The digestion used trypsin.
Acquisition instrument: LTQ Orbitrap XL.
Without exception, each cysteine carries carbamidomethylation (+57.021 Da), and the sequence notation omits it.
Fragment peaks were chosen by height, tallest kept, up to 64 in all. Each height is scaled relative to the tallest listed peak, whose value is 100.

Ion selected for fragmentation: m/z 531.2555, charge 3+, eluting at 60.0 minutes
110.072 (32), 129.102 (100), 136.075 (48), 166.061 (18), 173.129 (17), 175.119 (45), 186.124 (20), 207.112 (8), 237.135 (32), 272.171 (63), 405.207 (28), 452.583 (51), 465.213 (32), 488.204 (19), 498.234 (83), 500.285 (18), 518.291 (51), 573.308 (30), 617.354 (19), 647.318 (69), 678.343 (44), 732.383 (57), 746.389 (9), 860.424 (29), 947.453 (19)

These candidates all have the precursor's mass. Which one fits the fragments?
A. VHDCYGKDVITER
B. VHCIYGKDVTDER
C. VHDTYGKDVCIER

A, VHDCYGKDVITER. b and y ions matched to peaks: 7 for A, 2 for B and 2 for C.

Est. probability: 99%
Fragment assignments:
175.12 y1
405.21 y3
518.29 y4
617.35 y5
732.38 y6
498.23 y12^3
237.14 b2
488.20 b8^2
500.29 y4-H2O
110.07 imm(H)
136.08 imm(Y)